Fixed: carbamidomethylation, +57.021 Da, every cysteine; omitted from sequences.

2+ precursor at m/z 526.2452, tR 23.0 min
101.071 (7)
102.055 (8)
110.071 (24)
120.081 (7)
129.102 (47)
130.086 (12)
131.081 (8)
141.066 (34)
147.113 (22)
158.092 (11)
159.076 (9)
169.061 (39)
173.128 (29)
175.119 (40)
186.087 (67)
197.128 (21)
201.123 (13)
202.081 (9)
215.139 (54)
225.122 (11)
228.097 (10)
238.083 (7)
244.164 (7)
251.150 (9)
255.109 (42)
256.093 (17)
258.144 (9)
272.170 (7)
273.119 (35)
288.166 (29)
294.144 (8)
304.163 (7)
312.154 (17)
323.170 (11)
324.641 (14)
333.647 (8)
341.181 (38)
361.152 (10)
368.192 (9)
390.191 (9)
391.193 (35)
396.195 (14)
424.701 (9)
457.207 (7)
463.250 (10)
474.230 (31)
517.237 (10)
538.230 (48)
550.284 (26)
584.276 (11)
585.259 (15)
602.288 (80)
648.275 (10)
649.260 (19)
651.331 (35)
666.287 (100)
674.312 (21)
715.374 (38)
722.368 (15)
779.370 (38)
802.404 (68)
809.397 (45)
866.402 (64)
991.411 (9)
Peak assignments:
- immonium Q, 101.071
- immonium E, 102.055
- a2, 158.092
- b2-NH3, 169.061
- int SL-CO, 173.128
- y1, 175.119
- b2, 186.087
- int SL, 201.123
- int NS, 202.081
- b3-H2O, 255.109
- b3-NH3, 256.093
- b3, 273.119
- y2, 304.163
- y5-H2O++, 324.641
- y5++, 333.647
- b4-H2O, 368.192
- y6++, 390.191
- y3, 391.193
- y7-H2O++, 424.701
- y4-CH4SO, 474.230
- parent-H2O++, 517.237
- y4, 538.230
- y5-CH4SO, 602.288
- y5-H2O, 648.275
- y5-NH3, 649.260
- y5, 666.287
- y6-CH4SO, 715.374
- y6, 779.370
- y7-CH4SO, 802.404
- y7, 866.402
Possible sequences:
- ANSLQM[Oxidation]SER 99%
Mods: oxidation on M6; Elemental formula: C40H70N14O17S; Calculated mass: 1050.4764 Da; Precursor mass error: -0.5 ppm; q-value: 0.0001; From protein: Nebulin (Neb, A0A571BF58); Protein's organism: Mus musculus

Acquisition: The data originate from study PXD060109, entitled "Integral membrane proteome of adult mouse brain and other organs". Sample organism: Mus musculus. The sample: genotype: wild type; material: skeletal muscle; extract: integral membrane fraction (carbonate-extracted); time: adult. Peptides were produced with trypsin as the protease.